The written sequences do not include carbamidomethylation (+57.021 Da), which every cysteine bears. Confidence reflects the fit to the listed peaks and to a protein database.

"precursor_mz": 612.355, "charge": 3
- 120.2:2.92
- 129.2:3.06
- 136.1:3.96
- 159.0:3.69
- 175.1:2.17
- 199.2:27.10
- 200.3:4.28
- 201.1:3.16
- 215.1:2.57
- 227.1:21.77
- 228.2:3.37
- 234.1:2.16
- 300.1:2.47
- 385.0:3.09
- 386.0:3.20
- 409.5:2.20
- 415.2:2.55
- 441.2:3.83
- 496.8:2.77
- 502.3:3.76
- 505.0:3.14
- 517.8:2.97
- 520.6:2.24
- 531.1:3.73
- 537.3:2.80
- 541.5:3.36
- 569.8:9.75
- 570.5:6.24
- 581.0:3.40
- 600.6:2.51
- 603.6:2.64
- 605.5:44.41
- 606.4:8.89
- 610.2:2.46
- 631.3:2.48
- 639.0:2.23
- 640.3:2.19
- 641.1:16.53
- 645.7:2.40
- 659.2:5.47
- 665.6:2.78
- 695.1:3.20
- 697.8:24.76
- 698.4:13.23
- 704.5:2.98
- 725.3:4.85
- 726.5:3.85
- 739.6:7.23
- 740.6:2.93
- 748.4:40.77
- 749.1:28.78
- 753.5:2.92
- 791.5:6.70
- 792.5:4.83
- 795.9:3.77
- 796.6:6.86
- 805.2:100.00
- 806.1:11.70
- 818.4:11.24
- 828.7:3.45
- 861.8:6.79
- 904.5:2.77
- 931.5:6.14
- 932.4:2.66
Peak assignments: y1 +R = 175.1, y11^2 = 569.8, y12^2 +A = 605.5, y13^2 +A = 641.1, y14^2 +N = 697.8, y15^2 +T = 748.4, y16^2 +L = 805.2, b2 +LL = 227.1, a2 = 199.2
Peptide call: LLLTNAAGSLRPEIGPGR
Reliability: 99%
Calculated mass: 1834.0425 Da | Intensity explained: 53% | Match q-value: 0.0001 | Neutral mass: 1834.043 Da

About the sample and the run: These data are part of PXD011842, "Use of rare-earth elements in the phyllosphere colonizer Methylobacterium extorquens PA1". Source species: Methylorubrum extorquens PA1. Digestion was done with trypsin. The measurements used Orbitrap Fusion as the mass spectrometer and HCD for fragmentation. Fragments were measured at unit resolution, so match them within 0.5 m/z.